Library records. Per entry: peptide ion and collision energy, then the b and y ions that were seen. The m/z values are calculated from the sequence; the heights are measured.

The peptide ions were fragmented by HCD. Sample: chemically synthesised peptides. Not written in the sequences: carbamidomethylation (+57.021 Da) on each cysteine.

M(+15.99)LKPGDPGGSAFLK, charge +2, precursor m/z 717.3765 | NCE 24
147.113/12 "y1"; 260.197/8 "y2"; 261.127/39 "b2"; 389.222/23 "b3"; 407.265/3 "y3"; 514.247/5 "b11^2"; 523.269/4 "y11^2"; 587.317/27 "y12^2";
644.324/3 "b13^2"; 658.323/73 "b6"; 776.430/88 "y8"; 1027.488/5 "b11"; 1045.531/100 "y11"; 1173.626/7 "y12"; 1174.556/4 "b12"; 1287.640/8 "b13"

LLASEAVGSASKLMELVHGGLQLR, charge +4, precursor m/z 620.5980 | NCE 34
175.119/32 "y1"; 227.175/91 "b2"; 298.213/14 "b3"; 390.727/73 "y7^2"; 440.262/9 "y8^2"; 496.804/5 "y9^2"; 561.325/7 "y10^2"; 580.326/7 "y16^3";
586.367/9 "y5"; 599.333/29 "y17^3"; 632.356/39 "y18^3"; 643.389/74 "y6"; 656.035/42 "y19^3"; 683.387/17 "y12^2"; 699.049/21 "y20^3"; 728.060/30 "y21^3";
731.396/9 "b22^3"; 747.435/10 "y13^2"; 751.739/57 "y22^3"; 780.448/64 "y7"; 789.434/13 "y23^3"; 790.951/23 "y14^2"; 826.469/11 "y15^2"; 869.985/18 "y16^2";
879.516/21 "y8"; 898.496/100 "y17^2"; 899.483/62 "b10"; 948.030/33 "y18^2"; 983.549/23 "y19^2"; 1252.683/9 "y11"; 1365.767/8 "y12"

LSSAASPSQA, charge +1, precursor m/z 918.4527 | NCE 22
218.114/2 "y2"; 305.146/1 "y3"; 359.193/1 "b4"; 402.198/100 "y4"; 430.230/2 "b5"; 489.230/32 "y5"; 517.262/9 "b6"; 560.267/8 "y6";
614.314/2 "b7"; 631.305/4 "y7"; 701.346/5 "b8"; 718.337/9 "y8"; 805.369/1 "y9"; 829.405/18 "b9"

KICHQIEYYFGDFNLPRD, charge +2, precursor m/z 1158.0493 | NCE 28
387.199/65 "y3"; 402.217/24 "b3"; 500.283/24 "y4"; 539.276/37 "b4"; 667.334/33 "b5"; 761.394/68 "y6"; 780.419/50 "b6"; 909.461/41 "b7";
933.442/35 "y8"; 957.444/36 "y15^2"; 1037.460/100 "y16^2"; 1072.524/32 "b8"; 1080.511/40 "y9"; 1091.531/28 "b17^2"; 1094.002/31 "y17^2"; 1243.574/31 "y10"

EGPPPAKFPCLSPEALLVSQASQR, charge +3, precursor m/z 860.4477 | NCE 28
175.119/19 "y1"; 284.124/8 "b3"; 390.210/20 "y3"; 461.245/12 "b9^2"; 461.247/12 "y4"; 589.305/16 "y5"; 649.857/29 "y12^2"; 676.337/84 "y6";
754.366/21 "b14^2"; 775.406/100 "y7"; 789.885/31 "b15^2"; 846.427/40 "b16^2"; 888.490/55 "y8"; 1001.574/32 "y9"; 1072.611/17 "y10"; 1148.609/14 "y21^2";
1194.598/18 "b11"; 1281.630/34 "b12"; 1298.706/38 "y12"

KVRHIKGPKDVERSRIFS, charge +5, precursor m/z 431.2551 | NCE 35
106.050/9 "y1"; 253.118/4 "y2"; 261.169/2 "b4^2"; 317.711/8 "b5^2"; 348.898/2 "b9^3"; 381.758/1 "b6^2"; 383.222/10 "y6^2"; 410.269/3 "b7^2";
445.246/10 "y11^3"; 447.743/11 "y7^2"; 458.796/20 "b8^2"; 464.253/17 "y12^3"; 497.277/56 "y8^2"; 506.951/14 "y13^3"; 521.331/3 "b4"; 522.303/1 "y4";
544.646/4 "y14^3"; 554.791/100 "y9^2"; 590.332/3 "y15^3"; 609.336/7 "y5"; 618.838/27 "y10^2"; 634.415/12 "b5"; 667.365/12 "y11^2"; 695.875/39 "y12^2";
759.923/8 "y13^2"

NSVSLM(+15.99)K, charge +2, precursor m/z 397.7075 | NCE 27
147.113/32 "y1"; 202.082/30 "b2"; 294.148/25 "y2"; 297.170/4 "y5^2"; 301.151/10 "b3"; 407.232/18 "y3"; 494.264/100 "y4"; 593.333/47 "y5";
680.365/23 "y6"

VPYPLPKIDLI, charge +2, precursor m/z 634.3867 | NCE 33
132.102/10 "y1"; 197.128/62 "b2"; 245.186/7 "y2"; 360.192/19 "b3"; 454.794/18 "y8^2"; 457.245/5 "b4"; 512.297/4 "b9^2"; 536.326/8 "y9^2";
568.839/3 "b10^2"; 570.329/9 "b5"; 584.852/4 "y10^2"; 601.392/3 "y5"; 698.445/98 "y6"; 795.476/8 "b7"; 811.529/11 "y7"; 908.582/100 "y8";
1023.587/9 "b9"; 1071.645/31 "y9"; 1136.671/5 "b10"; 1168.698/7 "y10"

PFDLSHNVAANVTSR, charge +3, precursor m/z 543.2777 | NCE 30
175.119/11 "y1"; 245.128/17 "b2"; 262.151/4 "y2"; 349.169/21 "b6^2"; 360.155/13 "b3"; 363.199/20 "y3"; 406.190/98 "b7^2"; 455.725/44 "b8^2";
462.267/12 "y4"; 491.243/24 "b9^2"; 526.762/8 "b10^2"; 534.781/25 "y10^2"; 578.297/15 "y11^2"; 634.839/9 "y12^2"; 647.347/60 "y6"; 683.841/12 "b13^2";
692.352/59 "y13^2"; 697.330/8 "b6"; 718.384/100 "y7"; 765.887/62 "y14^2"; 811.373/7 "b7"; 817.453/30 "y8"; 910.442/6 "b8"; 931.496/26 "y9"

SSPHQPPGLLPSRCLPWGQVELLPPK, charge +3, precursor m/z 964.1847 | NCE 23
147.113/6 "y1"; 244.166/8 "y2"; 341.218/68 "y3"; 409.183/17 "b4"; 537.242/100 "b5"; 814.422/10 "b15^2"; 939.009/4 "y16^2"; 995.551/4 "y17^2";
1014.537/4 "b10"; 1129.130/6 "y20^2"; 1162.584/6 "b21^2"; 1177.656/80 "y21^2"; 1219.126/6 "b22^2"; 1241.686/15 "y22^2"; 1275.668/17 "b23^2"

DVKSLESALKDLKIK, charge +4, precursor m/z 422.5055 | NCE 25
147.113/3 "y1"; 215.103/8 "b2"; 251.192/100 "y4^2"; 260.197/7 "y2"; 272.160/1 "b5^2"; 286.532/1 "y7^3"; 308.705/1 "y5^2"; 310.211/2 "y8^3";
336.682/6 "b6^2"; 339.222/16 "y9^3"; 343.198/2 "b3"; 372.753/3 "y6^2"; 380.198/1 "b7^2"; 382.236/1 "y10^3"; 388.292/7 "y3"; 419.931/1 "y11^3";
429.295/14 "y7^2"; 430.230/4 "b4"; 448.941/3 "y12^3"; 464.813/14 "y8^2"; 491.640/43 "y13^3"; 501.376/2 "y4"; 508.329/67 "y9^2"; 514.303/1 "b14^3";
524.663/3 "y14^3"; 536.306/6 "b10^2"; 543.314/11 "b5"; 572.850/15 "y10^2"; 593.819/58 "b11^2"; 616.403/4 "y5"; 629.392/1 "y11^2"; 672.356/5 "b6";
672.909/4 "y12^2"; 744.498/2 "y6"; 759.388/1 "b7"; 830.425/1 "b8"; 857.582/1 "y7"; 943.509/1 "b9"

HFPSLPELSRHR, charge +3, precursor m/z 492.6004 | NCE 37
175.119/97 "y1"; 285.135/62 "b2"; 312.178/7 "y2"; 447.749/25 "y7^2"; 504.291/12 "y8^2"; 547.807/8 "y9^2"; 555.311/6 "y4"; 596.333/100 "y10^2";
668.395/22 "y5"; 669.867/13 "y11^2"; 797.438/6 "y6"; 894.490/19 "y7"